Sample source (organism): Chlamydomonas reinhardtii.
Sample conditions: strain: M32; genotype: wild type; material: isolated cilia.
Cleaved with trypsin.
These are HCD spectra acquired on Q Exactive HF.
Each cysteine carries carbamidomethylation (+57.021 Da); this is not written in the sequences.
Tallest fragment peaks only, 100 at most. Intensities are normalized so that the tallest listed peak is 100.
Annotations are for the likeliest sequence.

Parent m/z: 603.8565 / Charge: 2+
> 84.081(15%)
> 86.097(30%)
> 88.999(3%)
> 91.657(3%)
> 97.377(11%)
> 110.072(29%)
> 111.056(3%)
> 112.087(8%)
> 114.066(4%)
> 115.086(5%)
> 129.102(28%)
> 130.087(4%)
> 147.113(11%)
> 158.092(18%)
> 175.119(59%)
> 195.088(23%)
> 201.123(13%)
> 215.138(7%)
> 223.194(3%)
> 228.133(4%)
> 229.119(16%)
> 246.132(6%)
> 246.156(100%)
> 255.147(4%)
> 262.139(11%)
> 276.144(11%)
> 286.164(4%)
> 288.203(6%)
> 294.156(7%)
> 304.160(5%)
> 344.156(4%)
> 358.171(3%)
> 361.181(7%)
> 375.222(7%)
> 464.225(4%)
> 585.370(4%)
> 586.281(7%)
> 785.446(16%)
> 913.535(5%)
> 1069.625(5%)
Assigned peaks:
175.119 y_1
288.203 y_2
785.446 y_7
913.535 y_8
1069.625 y_10
195.088 b_2
294.156 b_3
158.092 y_1-NH3
276.144 b_3-H2O
201.123 internal-TV
84.081 immonium K-NH3
86.097 immonium L/I
110.072 immonium H
112.087 immonium R-NH3
Possible sequences:
- HGVKPETVALR: 99%
PTMs: none
Calculated mass: 1205.6881 Da
Share of listed intensity explained: 47%
Bonds covered: 6 of 10
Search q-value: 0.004
Precursor neutral mass: 1205.698 Da